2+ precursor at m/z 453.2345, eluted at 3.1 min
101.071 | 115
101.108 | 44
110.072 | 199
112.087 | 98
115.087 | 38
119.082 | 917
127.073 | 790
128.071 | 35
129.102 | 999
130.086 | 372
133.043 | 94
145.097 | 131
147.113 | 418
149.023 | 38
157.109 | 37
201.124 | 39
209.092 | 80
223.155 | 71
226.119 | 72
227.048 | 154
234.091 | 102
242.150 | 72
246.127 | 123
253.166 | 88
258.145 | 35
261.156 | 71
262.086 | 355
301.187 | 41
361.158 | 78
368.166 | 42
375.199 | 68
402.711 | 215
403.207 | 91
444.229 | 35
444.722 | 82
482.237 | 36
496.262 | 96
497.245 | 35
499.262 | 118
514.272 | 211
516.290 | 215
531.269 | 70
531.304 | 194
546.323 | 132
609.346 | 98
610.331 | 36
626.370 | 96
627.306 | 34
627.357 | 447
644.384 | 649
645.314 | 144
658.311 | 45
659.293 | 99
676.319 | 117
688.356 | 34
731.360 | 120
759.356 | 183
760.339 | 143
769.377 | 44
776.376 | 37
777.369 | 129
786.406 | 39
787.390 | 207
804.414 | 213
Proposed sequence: TC(+57.02)IRNNK
Posterior probability: 99%
Modified residues: carbamidomethylation on C2
Calculated monoisotopic mass: 904.4549 Da
Precursor error: -0.5 ppm
Share of listed intensity explained: 53%
Bonds covered: 6 of 6
Species: Mus musculus
Precursor neutral mass: 904.454 Da
Order not shown by the fragments: none
Assignments: 101.108 -> imm K, 112.087 -> imm R-NH3, 129.102 -> y1-H2O, 130.086 -> y1-NH3, 133.043 -> imm C(cam), 147.113 -> y1, 234.091 -> a2, 261.156 -> y2, 262.086 -> b2, 375.199 -> y3, 402.711 -> y6^2+, 444.229 -> precursor-H2O^2+, 444.722 -> precursor-NH3^2+, 514.272 -> y4-NH3, 531.269 -> b4, 531.304 -> y4, 627.306 -> b5-H2O, 627.357 -> y5-NH3, 644.384 -> y5, 645.314 -> b5, 731.360 -> a6, 759.356 -> b6, 787.390 -> y6-NH3, 804.414 -> y6

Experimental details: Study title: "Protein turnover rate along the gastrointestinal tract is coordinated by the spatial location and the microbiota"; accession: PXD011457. The material is from Mus musculus. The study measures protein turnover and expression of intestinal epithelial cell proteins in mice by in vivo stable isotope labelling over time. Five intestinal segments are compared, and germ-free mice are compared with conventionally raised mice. Experimental condition: fraction: SAX fraction pH 11. The peptides come from proteins digested with trypsin. Fragmentation type: HCD.